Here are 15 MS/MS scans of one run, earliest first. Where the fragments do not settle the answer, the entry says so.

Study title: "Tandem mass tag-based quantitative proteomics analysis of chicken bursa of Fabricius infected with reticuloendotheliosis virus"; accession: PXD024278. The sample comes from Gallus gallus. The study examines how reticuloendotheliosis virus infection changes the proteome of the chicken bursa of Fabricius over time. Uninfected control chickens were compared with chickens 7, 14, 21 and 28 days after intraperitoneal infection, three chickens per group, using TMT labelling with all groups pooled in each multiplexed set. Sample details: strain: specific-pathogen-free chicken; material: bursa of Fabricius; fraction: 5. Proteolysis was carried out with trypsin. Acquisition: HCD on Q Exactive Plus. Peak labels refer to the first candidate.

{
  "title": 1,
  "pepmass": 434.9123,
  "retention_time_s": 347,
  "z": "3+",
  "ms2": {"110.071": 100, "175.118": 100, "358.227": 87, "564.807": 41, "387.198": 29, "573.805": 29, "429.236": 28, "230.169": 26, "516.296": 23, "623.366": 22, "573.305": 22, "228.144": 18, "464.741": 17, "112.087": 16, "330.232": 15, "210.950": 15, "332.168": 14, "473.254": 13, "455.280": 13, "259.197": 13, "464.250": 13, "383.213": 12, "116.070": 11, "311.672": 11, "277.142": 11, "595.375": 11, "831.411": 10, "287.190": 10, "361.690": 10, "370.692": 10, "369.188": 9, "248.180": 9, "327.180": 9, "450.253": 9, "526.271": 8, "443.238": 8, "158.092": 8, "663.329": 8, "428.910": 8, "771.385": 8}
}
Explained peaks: y1+ +R at 175.118, y3+ +PD at 387.198, y8++ at 473.254, b1+ +[TMT6plex]-G at 287.190, b2+ +A at 358.227, b3+ +P at 455.280, b5+ +PA at 623.366, b9++ at 564.807, y1-NH3+ at 158.092, y3-H2O+ at 369.188, y4-NH3+ at 526.271, y5-NH3+ at 663.329, y5-NH3++ at 332.168, y7-NH3+ at 831.411, y8-H2O++ at 464.250, y8-NH3++ at 464.741, b7-NH3++ at 450.253, a1+ at 259.197, a2+ at 330.232, a5+ at 595.375, p-H2O+++ at 428.910, p-NH3+++ at 429.236, imm(H) at 110.071, imm(R-NH3) at 112.087, tag ion at 230.169
Proposed peptides:
  [TMT6plex]-GAPPAHRPDR - 0.99

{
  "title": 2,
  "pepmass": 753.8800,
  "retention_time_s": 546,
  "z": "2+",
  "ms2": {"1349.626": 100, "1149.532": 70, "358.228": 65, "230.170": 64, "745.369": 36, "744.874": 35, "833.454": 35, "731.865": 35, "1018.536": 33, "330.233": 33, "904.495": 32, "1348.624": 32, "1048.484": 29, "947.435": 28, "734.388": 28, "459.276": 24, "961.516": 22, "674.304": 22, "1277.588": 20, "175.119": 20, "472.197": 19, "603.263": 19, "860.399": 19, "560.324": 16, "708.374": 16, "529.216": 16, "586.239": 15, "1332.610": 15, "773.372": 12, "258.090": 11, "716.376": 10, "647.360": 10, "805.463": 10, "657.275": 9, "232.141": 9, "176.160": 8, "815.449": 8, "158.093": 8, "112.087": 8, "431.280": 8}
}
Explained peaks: y1+ +R at 175.119, y2+ +G at 232.141, y6+ at 603.263, y7+ +A at 674.304, y8+ +V at 773.372, y9+ +S at 860.399, y10+ +S at 947.435, y11+ +T at 1048.484, y12+ +T at 1149.532, b1+ +[TMT6plex]-Q at 358.228, b2+ +T at 459.276, b3+ +T at 560.324, b4+ +S at 647.360, b5+ +S at 734.388, b6+ +V at 833.454, b7+ +A at 904.495, b8+ +G at 961.516, b9+ +G at 1018.536, y1-NH3+ at 158.093, y4-NH3+ at 472.197, y5-NH3+ at 529.216, y6-NH3+ at 586.239, y7-NH3+ at 657.275, b5-H2O+ at 716.376, b6-H2O+ at 815.449, a1+ at 330.233, a2+ at 431.280, a6+ at 805.463, p-H2O++ at 744.874, p-NH3++ at 745.369, internal PC[Carbamidomethyl] at 258.090, imm(R-NH3) at 112.087, tag ion at 230.170
Proposed peptides:
  [TMT6plex]-QTTSSVAGGPC[Carbamidomethyl]GR - 0.99

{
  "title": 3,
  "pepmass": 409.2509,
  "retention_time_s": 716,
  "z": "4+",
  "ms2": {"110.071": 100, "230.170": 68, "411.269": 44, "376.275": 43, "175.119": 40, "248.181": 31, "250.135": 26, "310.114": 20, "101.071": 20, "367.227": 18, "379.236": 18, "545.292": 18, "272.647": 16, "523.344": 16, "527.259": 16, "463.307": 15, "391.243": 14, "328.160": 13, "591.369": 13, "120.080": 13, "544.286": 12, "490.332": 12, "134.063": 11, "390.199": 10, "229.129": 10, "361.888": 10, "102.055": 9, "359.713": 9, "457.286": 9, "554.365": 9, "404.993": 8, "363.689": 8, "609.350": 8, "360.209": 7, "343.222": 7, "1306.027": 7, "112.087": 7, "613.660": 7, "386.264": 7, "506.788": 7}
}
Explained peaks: y1+ +K[TMT6plex] at 376.275, y2+ +F at 523.344, y4++ +K[TMT6plex]V at 490.332, y5++ +Q at 554.365, b1+ +[TMT6plex]-C[Carbamidomethyl] at 390.199, b2+ +H at 527.259, b3++ +Q at 328.160, b4++ +K[TMT6plex] at 506.788, p-NH3++++ at 404.993, imm(Q) at 101.071, imm(H) at 110.071, imm(F) at 120.080, tag ion at 230.170
Proposed peptides:
  [TMT6plex]-C[Carbamidomethyl]HQK[TMT6plex]VFK[TMT6plex] - 0.99

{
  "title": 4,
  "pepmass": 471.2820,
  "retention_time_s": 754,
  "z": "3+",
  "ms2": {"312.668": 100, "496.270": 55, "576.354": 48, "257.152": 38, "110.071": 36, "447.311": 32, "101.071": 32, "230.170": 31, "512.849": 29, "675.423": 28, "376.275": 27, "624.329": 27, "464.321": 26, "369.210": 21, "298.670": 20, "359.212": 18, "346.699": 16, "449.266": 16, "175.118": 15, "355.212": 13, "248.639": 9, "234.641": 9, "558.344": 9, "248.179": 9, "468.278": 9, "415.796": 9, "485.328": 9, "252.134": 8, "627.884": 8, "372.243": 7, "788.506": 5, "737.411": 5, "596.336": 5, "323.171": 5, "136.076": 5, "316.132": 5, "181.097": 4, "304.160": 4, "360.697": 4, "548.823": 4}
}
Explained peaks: y1+ +K[TMT6plex] at 376.275, y2+ +A at 447.311, y3+ +E at 576.354, y4+ +V at 675.423, y5+ +L at 788.506, b1+ +[TMT6plex]-E at 359.212, b2+ +H at 496.270, b2++ at 248.639, b3+ +Q at 624.329, b3++ at 312.668, b4+ +L at 737.411, b4++ at 369.210, y3-H2O+ at 558.344, b4-NH3++ at 360.697, a2+ at 468.278, a3+ at 596.336, imm(Q) at 101.071, imm(H) at 110.071, tag ion at 230.170
Proposed peptides:
  [TMT6plex]-EHQLVEAK[TMT6plex] - 0.99

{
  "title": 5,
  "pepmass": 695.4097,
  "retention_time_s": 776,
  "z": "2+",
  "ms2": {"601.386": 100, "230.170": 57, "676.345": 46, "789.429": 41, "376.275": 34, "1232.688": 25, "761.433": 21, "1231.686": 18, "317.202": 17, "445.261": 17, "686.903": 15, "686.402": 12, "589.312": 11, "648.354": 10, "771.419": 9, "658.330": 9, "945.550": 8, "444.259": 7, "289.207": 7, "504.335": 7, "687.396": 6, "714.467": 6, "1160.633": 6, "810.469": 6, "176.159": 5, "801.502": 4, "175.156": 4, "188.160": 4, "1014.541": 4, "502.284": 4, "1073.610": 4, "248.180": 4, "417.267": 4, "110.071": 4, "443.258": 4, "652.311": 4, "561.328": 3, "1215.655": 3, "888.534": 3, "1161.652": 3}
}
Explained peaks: y1+ +K[TMT6plex] at 376.275, y2+ +Q at 504.335, y3+ +P at 601.386, y4+ +I at 714.467, y5+ +S at 801.502, y6+ +S at 888.534, y7+ +G at 945.550, y8+ +Q at 1073.610, b1+ +[TMT6plex]-S at 317.202, b2+ +Q at 445.261, b3+ +G at 502.284, b4+ +S at 589.312, b5+ +S at 676.345, b6+ +I at 789.429, b8+ +PQ at 1014.541, b5-H2O+ at 658.330, b6-H2O+ at 771.419, a1+ at 289.207, a2+ at 417.267, a5+ at 648.354, a6+ at 761.433, p-H2O++ at 686.402, tag ion at 230.170, p-H2O++ iso1 at 686.903
Proposed peptides:
  [TMT6plex]-SQGSSIPQK[TMT6plex] - 0.99

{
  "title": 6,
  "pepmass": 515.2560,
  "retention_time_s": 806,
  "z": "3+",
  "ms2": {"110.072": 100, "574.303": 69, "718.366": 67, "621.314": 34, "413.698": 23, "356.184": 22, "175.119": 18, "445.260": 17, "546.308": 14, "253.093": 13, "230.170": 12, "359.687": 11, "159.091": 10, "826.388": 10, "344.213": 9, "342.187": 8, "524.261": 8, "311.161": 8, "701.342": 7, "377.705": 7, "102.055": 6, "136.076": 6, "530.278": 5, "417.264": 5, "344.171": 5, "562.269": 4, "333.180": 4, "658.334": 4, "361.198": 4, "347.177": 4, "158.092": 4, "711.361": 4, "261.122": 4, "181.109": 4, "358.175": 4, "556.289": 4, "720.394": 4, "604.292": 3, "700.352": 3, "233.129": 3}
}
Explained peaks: y1+ +R at 175.119, y2+ +W at 361.198, y3+ +Y at 524.261, y4+ +P at 621.314, y4++ at 311.161, y5+ +P at 718.366, y5++ at 359.687, b1+ +[TMT6plex]-N at 344.213, b2+ +T at 445.260, b3+ +E at 574.303, b4+ +H at 711.361, b4++ at 356.184, b5+ +D at 826.388, b5++ at 413.698, y1-NH3+ at 158.092, y2-NH3+ at 344.171, y4-NH3+ at 604.292, y5-NH3+ at 701.342, b3-H2O+ at 556.289, b4-H2O++ at 347.177, a2+ at 417.264, a3+ at 546.308, internal PY-CO at 233.129, internal HD at 253.093, internal PY at 261.122, internal PPY at 358.175, imm(E) at 102.055, imm(H) at 110.072, imm(Y) at 136.076, imm(W) at 159.091, tag ion at 230.170
Proposed peptides:
  [TMT6plex]-NTEHDPPYWR - 0.99

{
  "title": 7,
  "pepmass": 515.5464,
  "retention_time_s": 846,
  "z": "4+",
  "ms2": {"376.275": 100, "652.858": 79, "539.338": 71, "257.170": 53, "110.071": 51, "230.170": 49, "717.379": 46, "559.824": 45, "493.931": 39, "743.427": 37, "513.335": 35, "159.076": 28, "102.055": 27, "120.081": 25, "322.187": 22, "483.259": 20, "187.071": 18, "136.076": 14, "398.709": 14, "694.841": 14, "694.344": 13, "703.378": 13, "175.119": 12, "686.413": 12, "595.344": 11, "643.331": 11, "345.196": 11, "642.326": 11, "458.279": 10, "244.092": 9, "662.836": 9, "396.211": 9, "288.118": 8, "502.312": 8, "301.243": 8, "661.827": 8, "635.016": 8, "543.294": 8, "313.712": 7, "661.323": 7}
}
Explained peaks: y1+ +K[TMT6plex] at 376.275, y2+ +H at 513.335, y2++ at 257.170, y3++ +L at 313.712, b5++ at 502.312, b6++ +D at 559.824, b7++ +A at 595.344, b8++ +D at 652.858, b9++ +E at 717.379, a1+ at 301.243, internal DA-CO at 159.076, internal DA at 187.071, imm(E) at 102.055, imm(H) at 110.071, tag ion at 230.170
Proposed peptides:
  [TMT6plex]-VK[TMT6plex]TSEDADELHK[TMT6plex] - 0.99

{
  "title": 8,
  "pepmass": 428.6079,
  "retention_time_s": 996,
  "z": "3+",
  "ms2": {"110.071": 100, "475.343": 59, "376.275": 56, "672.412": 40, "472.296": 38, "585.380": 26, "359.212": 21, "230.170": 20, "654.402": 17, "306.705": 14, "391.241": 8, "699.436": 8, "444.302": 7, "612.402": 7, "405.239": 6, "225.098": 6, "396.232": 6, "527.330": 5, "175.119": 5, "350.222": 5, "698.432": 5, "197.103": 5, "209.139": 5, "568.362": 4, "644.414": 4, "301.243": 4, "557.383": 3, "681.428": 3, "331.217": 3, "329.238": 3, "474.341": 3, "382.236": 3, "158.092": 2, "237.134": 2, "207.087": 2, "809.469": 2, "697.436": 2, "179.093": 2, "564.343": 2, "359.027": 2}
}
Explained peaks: y1+ +K[TMT6plex] at 376.275, y2+ +V at 475.343, y3+ +H at 612.402, y3++ at 306.705, y4+ +S at 699.436, y4++ at 350.222, b1+ +[TMT6plex]-E at 359.212, b2+ +L at 472.296, b3+ +I at 585.380, b4+ +S at 672.412, b5+ +H at 809.469, b5++ at 405.239, y4-H2O+ at 681.428, b4-H2O+ at 654.402, b5-H2O++ at 396.232, a1+ at 331.217, a2+ at 444.302, a3+ at 557.383, a4+ at 644.414, internal SH-CO at 197.103, internal SH-H2O at 207.087, internal HV-CO at 209.139, internal SH at 225.098, internal HV at 237.134, imm(H) at 110.071, tag ion at 230.170
Proposed peptides:
  [TMT6plex]-ELISHVK[TMT6plex] - 0.99

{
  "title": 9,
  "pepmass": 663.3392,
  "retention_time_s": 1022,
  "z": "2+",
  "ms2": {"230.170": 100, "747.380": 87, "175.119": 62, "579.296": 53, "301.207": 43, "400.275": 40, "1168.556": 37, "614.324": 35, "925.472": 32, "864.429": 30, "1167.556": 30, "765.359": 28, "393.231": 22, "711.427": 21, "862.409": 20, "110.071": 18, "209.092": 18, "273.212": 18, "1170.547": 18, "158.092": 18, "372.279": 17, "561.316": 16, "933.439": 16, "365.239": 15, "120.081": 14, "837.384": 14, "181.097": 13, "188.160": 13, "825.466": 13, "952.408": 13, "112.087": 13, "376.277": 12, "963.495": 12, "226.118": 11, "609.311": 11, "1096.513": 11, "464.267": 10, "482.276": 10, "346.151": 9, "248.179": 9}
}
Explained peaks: y1+ +R at 175.119, y5+ at 561.316, y7+ +GE at 747.380, y8+ +D at 862.409, y9+ +A at 933.439, b1+ +[TMT6plex]-Y at 393.231, b2+ +A at 464.267, b3+ +D at 579.296, b5+ +GE at 765.359, b6+ +V at 864.429, b7+ +V at 963.495, y1-NH3+ at 158.092, y3-NH3+ at 346.151, a1+ at 365.239, imm(R-NH3) at 112.087, tag ion at 230.170
Proposed peptides:
  [TMT6plex]-YADGEVVMGR - 0.99
Probable co-eluting peptide: [TMT6plex]-AVPVDNPVER (2+), giving b2+ at 400.275, y5+ at 614.324, b5+ at 711.427, b6+ at 825.466, y8+ at 925.472

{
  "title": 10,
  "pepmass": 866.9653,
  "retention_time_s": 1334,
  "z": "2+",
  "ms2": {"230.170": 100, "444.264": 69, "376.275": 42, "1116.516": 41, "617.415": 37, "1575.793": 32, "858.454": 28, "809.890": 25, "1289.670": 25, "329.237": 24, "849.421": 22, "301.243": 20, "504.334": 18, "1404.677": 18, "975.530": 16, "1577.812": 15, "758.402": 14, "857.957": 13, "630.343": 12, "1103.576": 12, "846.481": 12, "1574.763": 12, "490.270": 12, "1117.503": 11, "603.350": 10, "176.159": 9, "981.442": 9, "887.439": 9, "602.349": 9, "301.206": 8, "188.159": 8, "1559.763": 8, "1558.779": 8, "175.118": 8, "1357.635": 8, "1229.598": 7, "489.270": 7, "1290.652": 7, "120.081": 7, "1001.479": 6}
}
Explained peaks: y1+ +K[TMT6plex] at 376.275, y2+ +Q at 504.334, y3+ +L at 617.415, y5+ +ND at 846.481, y6+ +E at 975.530, y7+ +Q at 1103.576, y8+ +W at 1289.670, y9+ +D at 1404.677, b1+ +[TMT6plex]-V at 329.237, b2+ +D at 444.264, b3+ +W at 630.343, b4+ +Q at 758.402, b5+ +E at 887.439, b6+ +N at 1001.479, b7+ +D at 1116.516, b8+ +L at 1229.598, b9+ +Q at 1357.635, a1+ at 301.243, a3+ at 602.349, p-H2O++ at 857.957, p-NH3++ at 858.454, tag ion at 230.170
Proposed peptides:
  [TMT6plex]-VDWQENDLQK[TMT6plex] - 0.99

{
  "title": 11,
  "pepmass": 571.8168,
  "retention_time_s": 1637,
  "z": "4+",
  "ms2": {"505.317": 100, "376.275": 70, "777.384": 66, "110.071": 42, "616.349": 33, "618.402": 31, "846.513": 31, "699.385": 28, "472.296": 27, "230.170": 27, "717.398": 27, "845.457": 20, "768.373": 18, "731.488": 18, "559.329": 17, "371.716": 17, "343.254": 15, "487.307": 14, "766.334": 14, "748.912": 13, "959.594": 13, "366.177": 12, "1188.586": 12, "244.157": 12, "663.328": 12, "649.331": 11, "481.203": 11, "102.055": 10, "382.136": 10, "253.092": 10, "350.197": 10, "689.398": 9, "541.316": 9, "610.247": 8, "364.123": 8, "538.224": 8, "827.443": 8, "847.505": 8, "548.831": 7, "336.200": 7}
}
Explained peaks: y1+ +K[TMT6plex] at 376.275, y2+ +E at 505.317, y3+ +L at 618.402, y4+ +L at 731.488, y5+ +D at 846.513, y6+ +L at 959.594, y7++ +H at 548.831, y11++ at 748.912, b1+ +[TMT6plex]-L at 343.254, b2+ +E at 472.296, b3+ +S at 559.329, b4+ +G at 616.349, b5+ +T at 717.398, b7+ +AG at 845.457, b10+ +VED at 1188.586, b11++ +H at 663.328, b13++ +LD at 777.384, y2-H2O+ at 487.307, y2-H2O++ at 244.157, b3-H2O+ at 541.316, b5-H2O+ at 699.385, b7-H2O+ at 827.443, b13-H2O++ at 768.373, a5+ at 689.398, internal DH at 253.092, internal EDH-H2O at 364.123, internal DHL at 366.177, internal EDH at 382.136, internal VEDH at 481.203, imm(E) at 102.055, imm(H) at 110.071, tag ion at 230.170
Proposed peptides:
  [TMT6plex]-LESGTAGVEDHLDLLEK[TMT6plex] - 0.99

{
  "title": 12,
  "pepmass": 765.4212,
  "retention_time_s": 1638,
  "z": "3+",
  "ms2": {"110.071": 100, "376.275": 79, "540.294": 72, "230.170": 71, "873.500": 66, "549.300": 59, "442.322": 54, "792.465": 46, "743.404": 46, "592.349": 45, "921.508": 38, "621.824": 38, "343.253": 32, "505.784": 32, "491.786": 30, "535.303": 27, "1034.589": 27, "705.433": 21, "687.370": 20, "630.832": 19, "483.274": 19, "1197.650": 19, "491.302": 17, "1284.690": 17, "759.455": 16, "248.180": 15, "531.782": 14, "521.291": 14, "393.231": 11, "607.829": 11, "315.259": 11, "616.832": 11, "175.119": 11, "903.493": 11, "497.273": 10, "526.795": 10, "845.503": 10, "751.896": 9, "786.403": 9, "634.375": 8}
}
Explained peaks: y1+ +K[TMT6plex] at 376.275, y2+ +D at 491.302, y3+ +T at 592.349, y4+ +L at 705.433, y5+ +S at 792.465, y6+ +E at 921.508, y7+ +L at 1034.589, y8+ +Y at 1197.650, y9+ +S at 1284.690, b1+ +[TMT6plex]-L at 343.253, b2+ +V at 442.322, b5+ +PYG at 759.455, b6+ +N at 873.500, b7++ +H at 505.784, b8++ +S at 549.300, b9++ +Y at 630.832, b10++ +L at 687.370, b11++ +E at 751.896, y6-H2O+ at 903.493, b7-NH3++ at 497.273, b8-H2O++ at 540.294, b9-H2O++ at 621.824, b12-H2O++ at 786.403, a1+ at 315.259, a6+ at 845.503, imm(H) at 110.071, tag ion at 230.170
Proposed peptides:
  [TMT6plex]-LVPYGNHSYLESLTDK[TMT6plex] - 0.99

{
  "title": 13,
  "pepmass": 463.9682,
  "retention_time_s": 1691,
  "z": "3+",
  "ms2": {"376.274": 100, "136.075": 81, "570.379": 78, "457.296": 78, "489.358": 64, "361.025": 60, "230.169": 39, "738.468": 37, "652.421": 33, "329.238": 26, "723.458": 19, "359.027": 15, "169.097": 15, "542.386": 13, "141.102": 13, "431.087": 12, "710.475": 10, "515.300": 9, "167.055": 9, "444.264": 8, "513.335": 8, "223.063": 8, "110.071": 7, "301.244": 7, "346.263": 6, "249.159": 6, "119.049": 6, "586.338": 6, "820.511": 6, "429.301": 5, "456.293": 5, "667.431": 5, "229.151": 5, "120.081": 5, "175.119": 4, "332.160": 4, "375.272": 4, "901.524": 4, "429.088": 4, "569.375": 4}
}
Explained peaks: y1+ +K[TMT6plex] at 376.274, y2+ +L at 489.358, y3+ +Y at 652.421, y4+ +A at 723.458, y5+ +P at 820.511, b1+ +[TMT6plex]-V at 329.238, b2+ +Q at 457.296, b3+ +L at 570.379, b4+ +P at 667.431, b5+ +A at 738.468, b6+ +Y at 901.524, a1+ at 301.244, a2+ at 429.301, a3+ at 542.386, a5+ at 710.475, internal PA-CO at 141.102, internal PA at 169.097, internal PAY at 332.160, imm(Y) at 136.075, tag ion at 230.169
Proposed peptides:
  [TMT6plex]-VQLPAYLK[TMT6plex] - 0.99

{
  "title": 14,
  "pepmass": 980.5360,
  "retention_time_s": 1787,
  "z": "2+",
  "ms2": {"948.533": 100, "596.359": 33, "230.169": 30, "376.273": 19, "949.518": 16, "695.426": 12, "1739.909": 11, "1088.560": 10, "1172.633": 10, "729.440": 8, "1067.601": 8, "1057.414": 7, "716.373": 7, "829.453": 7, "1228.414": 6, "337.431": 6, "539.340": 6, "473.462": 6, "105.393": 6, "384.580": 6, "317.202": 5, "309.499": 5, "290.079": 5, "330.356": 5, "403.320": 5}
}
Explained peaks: y1+ +K[TMT6plex] at 376.273, y2+ +Y at 539.340, y3+ +G at 596.359, y4+ +V at 695.426, y7+ +MQL at 1067.601, b1+ +[TMT6plex]-S at 317.202, b6-CH4SO+ at 716.373, b7-CH4SO+ at 829.453, b9-CH4SO+ at 1088.560, p-CH4SO++ at 948.533, tag ion at 230.169
Proposed peptides:
  [TMT6plex]-SM[Oxidation]STAGLMQLVGYK[TMT6plex] - 0.75
  [TMT6plex]-SMSTAGLM[Oxidation]QLVGYK[TMT6plex] - 0.15
The doubt is over which residue is modified.

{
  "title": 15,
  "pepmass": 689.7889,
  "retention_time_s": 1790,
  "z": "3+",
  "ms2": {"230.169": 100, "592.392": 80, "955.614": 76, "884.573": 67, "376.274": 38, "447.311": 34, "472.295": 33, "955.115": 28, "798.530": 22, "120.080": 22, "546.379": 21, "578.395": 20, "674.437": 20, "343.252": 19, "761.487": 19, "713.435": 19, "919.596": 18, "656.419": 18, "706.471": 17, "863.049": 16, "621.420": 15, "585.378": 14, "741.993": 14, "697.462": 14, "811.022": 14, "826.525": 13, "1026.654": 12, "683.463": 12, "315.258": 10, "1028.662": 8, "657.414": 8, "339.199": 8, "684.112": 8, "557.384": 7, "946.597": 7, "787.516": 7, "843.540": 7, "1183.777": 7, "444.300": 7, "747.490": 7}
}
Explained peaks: y1+ +K[TMT6plex] at 376.274, y2+ +A at 447.311, y3+ +V at 546.379, y4+ +Q at 674.437, y5+ +L at 787.516, y6+ +P at 884.573, y7++ +K[TMT6plex] at 621.420, y9++ +GL at 706.471, y10++ +A at 741.993, y11++ +L at 798.530, y12++ +E at 863.049, b1+ +[TMT6plex]-L at 343.252, b2+ +E at 472.295, b3+ +L at 585.378, b4+ +A at 656.419, b5+ +G at 713.435, b6+ +L at 826.525, b7+ +K[TMT6plex] at 1183.777, b7++ at 592.392, b9++ +PL at 697.462, b10++ +Q at 761.487, b11++ +V at 811.022, y4-NH3+ at 657.414, a1+ at 315.258, a2+ at 444.300, a3+ at 557.384, p-NH3+++ at 684.112, internal PLQ at 339.199, tag ion at 230.169
Proposed peptides:
  [TMT6plex]-LELAGLK[TMT6plex]PLQVAK[TMT6plex] - 0.99